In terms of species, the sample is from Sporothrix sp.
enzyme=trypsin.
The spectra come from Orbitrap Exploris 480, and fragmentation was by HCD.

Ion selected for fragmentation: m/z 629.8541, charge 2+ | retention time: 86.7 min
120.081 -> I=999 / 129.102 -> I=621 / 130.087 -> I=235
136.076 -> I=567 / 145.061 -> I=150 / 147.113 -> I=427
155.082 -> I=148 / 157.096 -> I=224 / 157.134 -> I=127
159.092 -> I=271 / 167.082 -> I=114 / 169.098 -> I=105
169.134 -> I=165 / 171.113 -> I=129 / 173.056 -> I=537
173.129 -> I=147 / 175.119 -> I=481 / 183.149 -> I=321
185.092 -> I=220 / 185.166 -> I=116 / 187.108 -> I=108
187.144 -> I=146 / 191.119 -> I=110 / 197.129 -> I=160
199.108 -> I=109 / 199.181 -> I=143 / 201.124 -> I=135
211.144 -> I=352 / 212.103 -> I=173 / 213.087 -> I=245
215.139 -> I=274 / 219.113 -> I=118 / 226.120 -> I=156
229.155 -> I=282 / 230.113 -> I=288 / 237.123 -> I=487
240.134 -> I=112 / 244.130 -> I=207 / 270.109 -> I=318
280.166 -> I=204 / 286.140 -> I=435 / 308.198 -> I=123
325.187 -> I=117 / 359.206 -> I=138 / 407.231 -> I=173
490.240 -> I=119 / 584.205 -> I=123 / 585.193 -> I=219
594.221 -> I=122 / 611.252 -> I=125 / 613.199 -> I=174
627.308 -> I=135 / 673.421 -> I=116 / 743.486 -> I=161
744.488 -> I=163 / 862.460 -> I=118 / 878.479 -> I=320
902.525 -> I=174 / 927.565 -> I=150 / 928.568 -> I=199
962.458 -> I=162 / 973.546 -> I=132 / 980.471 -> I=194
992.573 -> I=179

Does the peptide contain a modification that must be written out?
Yes, it has carbamylation on the N-terminus.

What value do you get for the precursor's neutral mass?
1257.694 Da, from (m/z − 1.00728) × 2.

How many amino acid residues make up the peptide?
It contains 11 residues.

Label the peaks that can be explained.
147.113 → y1 +K
673.421 → y6
902.525 → y8 +TQ
173.056 → b1 +[Carbamyl]-E
286.140 → b2 +L
129.102 → y1-H2O
130.087 → y1-NH3
229.155 → y2-NH3
145.061 → a1

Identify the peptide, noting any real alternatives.
[Carbamyl]-ELATQIQSVVK
Assignment confidence: 0.90
Other candidates: nothing close